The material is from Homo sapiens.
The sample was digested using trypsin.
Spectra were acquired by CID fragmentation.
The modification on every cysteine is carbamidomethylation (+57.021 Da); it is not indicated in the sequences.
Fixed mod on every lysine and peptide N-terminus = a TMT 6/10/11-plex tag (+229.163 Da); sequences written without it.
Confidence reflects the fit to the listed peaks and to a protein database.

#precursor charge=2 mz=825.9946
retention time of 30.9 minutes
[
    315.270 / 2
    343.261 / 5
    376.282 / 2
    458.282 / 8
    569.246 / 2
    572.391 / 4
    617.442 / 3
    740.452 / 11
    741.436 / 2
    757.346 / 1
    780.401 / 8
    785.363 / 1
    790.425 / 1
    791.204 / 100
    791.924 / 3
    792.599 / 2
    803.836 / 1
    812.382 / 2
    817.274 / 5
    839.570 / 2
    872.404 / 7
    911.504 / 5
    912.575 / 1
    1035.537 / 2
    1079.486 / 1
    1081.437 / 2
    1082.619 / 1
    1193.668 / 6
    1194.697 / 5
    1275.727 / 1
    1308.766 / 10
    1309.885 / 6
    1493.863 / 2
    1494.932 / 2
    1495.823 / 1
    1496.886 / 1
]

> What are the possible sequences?
1) IPENEVPAPVK (0.99)

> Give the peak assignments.
315.270 a1; 343.261 b1; 376.282 y1; 572.391 y3; 839.570 y6; 911.504 b6; 1082.619 y8; 1193.668 y9-H2O; 1194.697 y9-NH3; 1275.727 b10; 1308.766 y10

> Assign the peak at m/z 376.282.
At m/z 376.282: y1, corresponding to the last residue (K), charge 1+.